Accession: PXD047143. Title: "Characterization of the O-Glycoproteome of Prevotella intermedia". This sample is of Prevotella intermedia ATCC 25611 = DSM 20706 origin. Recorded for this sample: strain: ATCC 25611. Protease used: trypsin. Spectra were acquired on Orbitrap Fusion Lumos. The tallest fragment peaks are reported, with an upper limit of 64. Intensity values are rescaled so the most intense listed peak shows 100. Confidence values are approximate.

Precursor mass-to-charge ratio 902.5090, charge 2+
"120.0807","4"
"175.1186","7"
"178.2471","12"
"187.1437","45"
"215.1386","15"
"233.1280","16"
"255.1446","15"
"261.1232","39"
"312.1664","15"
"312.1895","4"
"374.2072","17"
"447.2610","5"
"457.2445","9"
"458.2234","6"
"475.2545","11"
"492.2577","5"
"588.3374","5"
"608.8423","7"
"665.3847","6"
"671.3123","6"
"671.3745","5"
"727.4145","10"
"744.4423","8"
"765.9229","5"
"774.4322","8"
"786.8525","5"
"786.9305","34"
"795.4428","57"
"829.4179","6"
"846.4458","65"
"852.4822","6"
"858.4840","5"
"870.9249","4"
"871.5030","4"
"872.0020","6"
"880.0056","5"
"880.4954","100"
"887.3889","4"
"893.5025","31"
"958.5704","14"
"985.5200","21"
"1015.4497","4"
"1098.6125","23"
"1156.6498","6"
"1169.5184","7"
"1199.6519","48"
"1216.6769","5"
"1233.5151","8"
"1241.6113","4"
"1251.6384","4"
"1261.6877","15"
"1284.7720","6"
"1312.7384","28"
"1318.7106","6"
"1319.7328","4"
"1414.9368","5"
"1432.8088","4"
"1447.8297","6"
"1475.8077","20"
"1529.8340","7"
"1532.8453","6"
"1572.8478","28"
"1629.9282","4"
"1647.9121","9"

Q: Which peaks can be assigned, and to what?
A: 175.1186 (y1) | 187.1437 (a2) | 215.1386 (b2) | 233.1280 (internal PY-CO) | 255.1446 (y2-NH3) | 261.1232 (internal PY) | 312.1664 (y3-NH3) | 312.1895 (b3) | 374.2072 (internal LPY) | 447.2610 (a4) | 457.2445 (b4-H2O) | 475.2545 (b4) | 492.2577 (y4) | 588.3374 (b5) | 608.8423 (y11++) | 665.3847 (y12++) | 671.3745 (b6-H2O) | 744.4423 (internal PYITLR) | 786.9305 (y14-NH3++) | 795.4428 (y14++) | 829.4179 (y8-NH3) | 846.4458 (y8) | 893.5025 (precursor-H2O++) | 958.5704 (b8) | 985.5200 (y9-NH3) | 1098.6125 (y10-NH3) | 1199.6519 (y11-NH3) | 1216.6769 (y11) | 1532.8453 (b14) | 1572.8478 (y14-NH3)

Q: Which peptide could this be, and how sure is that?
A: TLPYITLRPTGVYGPR
ID confidence: almost certain
Competing matches: nothing close

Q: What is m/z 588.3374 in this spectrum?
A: The peak at m/z 588.3374 comes from b5, that is, the first 5 residues (TLPYI), charge 1+.

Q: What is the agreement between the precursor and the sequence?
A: The m/z should be 902.5094 in theory, so the error is -0.5 ppm.

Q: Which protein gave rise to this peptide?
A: NAD-dependent epimerase/dehydratase family protein (PI172_0185, A0AAD1BG81), residues 173 to 188; the same sequence is also encoded elsewhere (other genes: 8).